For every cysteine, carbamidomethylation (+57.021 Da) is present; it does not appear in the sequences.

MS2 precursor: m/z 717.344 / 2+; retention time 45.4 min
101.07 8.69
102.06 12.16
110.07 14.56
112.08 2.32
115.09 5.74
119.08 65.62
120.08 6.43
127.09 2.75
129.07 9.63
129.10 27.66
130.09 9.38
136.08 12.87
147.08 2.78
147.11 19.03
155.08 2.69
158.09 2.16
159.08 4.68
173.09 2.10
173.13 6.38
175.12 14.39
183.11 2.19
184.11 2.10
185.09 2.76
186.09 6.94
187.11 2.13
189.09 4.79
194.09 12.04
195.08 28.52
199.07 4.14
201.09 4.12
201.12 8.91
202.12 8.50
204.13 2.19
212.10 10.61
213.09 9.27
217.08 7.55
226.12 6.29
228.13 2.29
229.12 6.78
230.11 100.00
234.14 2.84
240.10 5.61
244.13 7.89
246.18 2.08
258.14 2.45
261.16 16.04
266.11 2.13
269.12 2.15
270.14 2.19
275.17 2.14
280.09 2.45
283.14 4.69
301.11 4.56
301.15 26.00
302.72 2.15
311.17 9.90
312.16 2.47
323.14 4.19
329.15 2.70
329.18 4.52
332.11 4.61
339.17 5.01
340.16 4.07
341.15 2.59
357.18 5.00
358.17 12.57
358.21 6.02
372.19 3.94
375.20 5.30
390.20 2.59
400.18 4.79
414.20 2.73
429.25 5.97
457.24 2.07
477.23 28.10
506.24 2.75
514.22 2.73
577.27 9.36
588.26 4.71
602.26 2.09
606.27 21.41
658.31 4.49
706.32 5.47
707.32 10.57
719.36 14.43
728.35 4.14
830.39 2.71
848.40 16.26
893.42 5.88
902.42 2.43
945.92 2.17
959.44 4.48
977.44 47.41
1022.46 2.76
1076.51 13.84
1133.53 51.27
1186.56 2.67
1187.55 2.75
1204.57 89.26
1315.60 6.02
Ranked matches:
* TQAGVEELESENK, very strong
Chemical formula: C58H96N16O26
Theoretical neutral mass: 1432.6682 Da
Matched intensity: 65%
From protein: Heat shock factor-binding protein 1 (HSBP1, O75506)
Location: 57-69
Species: Homo sapiens
Assigned peaks:
Imm-Q: 101.07
Imm-E: 102.06
int AG: 129.07
y1-H2O: 129.10
y1-NH3: 130.09
y1: 147.11
int ES-CO: 189.09
int ES-H2O: 199.07
int VE-CO: 201.12
a2: 202.12
b2-H2O: 212.10
b2-NH3: 213.09
int ES: 217.08
int AGV: 228.13
int VE: 229.12
b2: 230.11
y2-NH3: 244.13
y2: 261.16
b3-H2O: 283.14
b3: 301.15
b4-H2O: 340.16
b4-NH3: 341.15
int AGVE: 357.18
b4: 358.17
y3-H2O: 372.19
y3: 390.20
a5: 429.25
b5: 457.24
y4: 477.23
y5-H2O: 588.26
y5: 606.27
y6: 719.36
y7-H2O: 830.39
y7: 848.40
y8-H2O: 959.44
y8: 977.44
y9: 1076.51
y10: 1133.53
y11-H2O: 1186.56
y11-NH3: 1187.55
y11: 1204.57
y12-NH3: 1315.60

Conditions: Taxonomy: Homo sapiens. Fragmented using HCD.